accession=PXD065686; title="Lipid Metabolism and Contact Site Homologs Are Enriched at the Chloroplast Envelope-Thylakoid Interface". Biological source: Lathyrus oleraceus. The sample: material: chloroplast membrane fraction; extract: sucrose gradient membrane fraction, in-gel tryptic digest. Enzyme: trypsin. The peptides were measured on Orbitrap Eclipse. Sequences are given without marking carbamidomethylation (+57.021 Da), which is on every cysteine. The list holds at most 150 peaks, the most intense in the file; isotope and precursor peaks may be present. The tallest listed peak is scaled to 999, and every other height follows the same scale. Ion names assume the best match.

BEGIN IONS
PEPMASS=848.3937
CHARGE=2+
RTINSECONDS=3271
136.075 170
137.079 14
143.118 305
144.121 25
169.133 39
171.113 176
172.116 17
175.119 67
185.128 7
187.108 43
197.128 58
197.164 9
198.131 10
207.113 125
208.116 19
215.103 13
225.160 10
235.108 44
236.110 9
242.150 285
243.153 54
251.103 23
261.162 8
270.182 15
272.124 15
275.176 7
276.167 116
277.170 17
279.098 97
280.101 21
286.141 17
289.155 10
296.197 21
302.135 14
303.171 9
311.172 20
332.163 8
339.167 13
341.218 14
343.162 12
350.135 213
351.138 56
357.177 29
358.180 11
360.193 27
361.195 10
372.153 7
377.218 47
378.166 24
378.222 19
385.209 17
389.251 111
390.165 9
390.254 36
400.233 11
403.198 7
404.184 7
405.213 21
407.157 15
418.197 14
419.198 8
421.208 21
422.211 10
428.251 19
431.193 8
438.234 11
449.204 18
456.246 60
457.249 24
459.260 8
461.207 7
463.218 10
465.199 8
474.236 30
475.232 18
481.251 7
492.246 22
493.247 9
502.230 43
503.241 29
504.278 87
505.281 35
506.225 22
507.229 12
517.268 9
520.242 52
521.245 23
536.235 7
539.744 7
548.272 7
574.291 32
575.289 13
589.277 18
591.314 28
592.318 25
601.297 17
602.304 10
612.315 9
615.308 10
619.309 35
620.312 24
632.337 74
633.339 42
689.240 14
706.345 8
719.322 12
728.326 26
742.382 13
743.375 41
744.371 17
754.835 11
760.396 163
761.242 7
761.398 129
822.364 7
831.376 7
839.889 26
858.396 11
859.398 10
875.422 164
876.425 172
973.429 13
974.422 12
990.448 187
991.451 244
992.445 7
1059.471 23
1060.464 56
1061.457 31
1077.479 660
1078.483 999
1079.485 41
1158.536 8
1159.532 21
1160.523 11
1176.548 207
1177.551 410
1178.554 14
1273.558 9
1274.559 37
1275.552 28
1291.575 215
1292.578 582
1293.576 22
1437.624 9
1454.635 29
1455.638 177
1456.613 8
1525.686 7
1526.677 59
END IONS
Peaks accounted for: 136.075 [imm. Y]; 137.079 [imm. Y M+1]; 143.118 [a2]; 144.121 [a2 M+1]; 171.113 [b2]; 172.116 [b2 M+1]; 175.119 [y1]; 185.128 [int(LA)]; 187.108 [int(VS)]; 207.113 [int(AY-CO)]; 208.116 [int(AY-CO) M+1]; 215.103 [int(DV)]; 235.108 [int(AY)]; 236.110 [int(AY) M+1]; 242.150 [b3]; 243.153 [b3 M+1]; 251.103 [int(YD-CO)]; 276.167 [y2]; 277.170 [y2 M+1]; 279.098 [int(YD)]; 280.101 [int(YD) M+1]; 302.135 [int(DVS)]; 350.135 [int(AYD)]; 351.138 [int(AYD) M+1]; 357.177 [int(QDI)]; 358.180 [int(QDI) M+1]; 372.153 [int(DQQ)]; 377.218 [a4]; 378.166 [int(YDV)]; 378.222 [a4 M+1]; 389.251 [y3]; 390.254 [y3 M+1]; 405.213 [b4]; 449.204 [int(AYDV)]; 463.218 [int(LAYD)]; 465.199 [int(YDVS)]; 492.246 [a5]; 493.247 [a5 M+1]; 502.230 [b5-H2O]; 504.278 [y4]; 505.281 [y4 M+1]; 520.242 [b5]; 521.245 [b5 M+1]; 591.314 [a6]; 601.297 [b6-H2O]; 602.304 [b6-H2O M+1]; 615.308 [y5-NH3]; 619.309 [b6]; 620.312 [b6 M+1]; 632.337 [y5]; 633.339 [y5 M+1]; 706.345 [b7]; 742.382 [y6-H2O]; 743.375 [y6-NH3]; 744.371 [y6-NH3 M+1]; 754.835 [y13-NH3++]; 760.396 [y6]; 761.398 [y6 M+1]; 839.889 [p-NH3++]; 858.396 [y7-NH3]; 859.398 [y7-NH3 M+1]; 875.422 [y7]; 876.425 [y7 M+1]; 973.429 [y8-NH3]; 990.448 [y8]; 1059.471 [y9-H2O]; 1060.464 [y9-NH3]; 1077.479 [y9]; 1158.536 [y10-H2O]; 1159.532 [y10-NH3]; 1176.548 [y10]; 1273.558 [y11-H2O]; 1274.559 [y11-NH3]; 1275.552 [y11-NH3 M+1]; 1291.575 [y11]; 1437.624 [y12-NH3]; 1454.635 [y12]; 1525.686 [y13]
Leading candidate: GLAYDVSDDQQDITR
Certainty: 99%
Modifications: none; Formula: C70H110N20O29; Monoisotopic mass: 1694.7748 Da; Order taken from the database: G1-L2